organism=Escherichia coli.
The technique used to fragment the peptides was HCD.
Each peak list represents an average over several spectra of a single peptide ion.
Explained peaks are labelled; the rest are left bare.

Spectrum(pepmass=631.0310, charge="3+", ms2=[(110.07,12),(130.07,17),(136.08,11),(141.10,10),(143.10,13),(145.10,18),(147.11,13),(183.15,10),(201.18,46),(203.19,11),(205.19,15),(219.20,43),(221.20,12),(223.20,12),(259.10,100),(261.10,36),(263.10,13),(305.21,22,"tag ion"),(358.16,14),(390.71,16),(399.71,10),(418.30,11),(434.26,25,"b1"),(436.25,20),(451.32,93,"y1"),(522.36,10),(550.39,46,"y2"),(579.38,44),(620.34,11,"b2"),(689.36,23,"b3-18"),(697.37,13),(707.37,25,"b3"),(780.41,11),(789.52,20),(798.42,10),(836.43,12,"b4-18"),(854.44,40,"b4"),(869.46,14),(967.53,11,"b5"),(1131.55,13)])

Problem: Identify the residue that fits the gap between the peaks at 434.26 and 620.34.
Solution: The interval measures 186.08 and matches tryptophan (W), residue mass 186.08.

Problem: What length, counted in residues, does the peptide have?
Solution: Residue count: 11.

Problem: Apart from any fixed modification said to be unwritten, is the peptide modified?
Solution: Yes. Mods: an iTRAQ 8-plex tag on the N-terminus and an iTRAQ 8-plex tag on K11.

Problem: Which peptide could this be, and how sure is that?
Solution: (itraq8)-EWSFISSSLVK(itraq8) - very strong